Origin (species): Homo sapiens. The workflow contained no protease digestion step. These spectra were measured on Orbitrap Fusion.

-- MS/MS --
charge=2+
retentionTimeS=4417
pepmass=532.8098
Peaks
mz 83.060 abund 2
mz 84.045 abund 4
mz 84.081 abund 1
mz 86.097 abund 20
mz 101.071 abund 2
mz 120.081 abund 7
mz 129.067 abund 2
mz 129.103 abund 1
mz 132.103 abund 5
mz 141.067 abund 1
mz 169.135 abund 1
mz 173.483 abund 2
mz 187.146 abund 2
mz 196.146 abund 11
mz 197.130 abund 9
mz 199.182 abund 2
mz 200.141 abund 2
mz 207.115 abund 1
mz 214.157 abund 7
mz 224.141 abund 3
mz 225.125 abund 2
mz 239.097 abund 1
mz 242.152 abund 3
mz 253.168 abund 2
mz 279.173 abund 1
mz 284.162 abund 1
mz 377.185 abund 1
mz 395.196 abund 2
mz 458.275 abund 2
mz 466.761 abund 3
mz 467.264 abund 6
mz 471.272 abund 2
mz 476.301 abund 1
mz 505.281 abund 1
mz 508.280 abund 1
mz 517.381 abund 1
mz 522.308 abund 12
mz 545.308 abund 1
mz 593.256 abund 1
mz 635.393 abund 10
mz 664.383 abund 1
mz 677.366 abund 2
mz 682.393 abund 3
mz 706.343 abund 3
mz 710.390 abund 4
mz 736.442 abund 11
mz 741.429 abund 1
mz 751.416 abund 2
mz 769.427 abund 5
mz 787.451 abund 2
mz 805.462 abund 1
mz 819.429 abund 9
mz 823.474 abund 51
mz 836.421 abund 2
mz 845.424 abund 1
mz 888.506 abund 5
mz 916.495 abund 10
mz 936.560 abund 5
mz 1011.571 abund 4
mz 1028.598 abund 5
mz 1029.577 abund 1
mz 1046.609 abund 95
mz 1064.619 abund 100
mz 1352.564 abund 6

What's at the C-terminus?
It is leucine or isoleucine (L/I).

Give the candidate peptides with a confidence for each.
QLSTIRSFL
Conf.: 0.99

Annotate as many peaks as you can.
Q-NH3 immonium 84.05, L/I immonium 86.10, a1 101.07, F immonium 120.08, y1 132.10, a2 214.16, b2-H2O 224.14, b2-NH3 225.13, b2 242.15, y2 279.17, int STIR 458.28, b8++ 467.26, y4-NH3 505.28, y4 522.31, y5 635.39, b6-NH3 682.39, y6 736.44, b7-NH3 769.43, y7-H2O 805.46, y7 823.47, b8-NH3 916.50, y8 936.56, parent 1064.62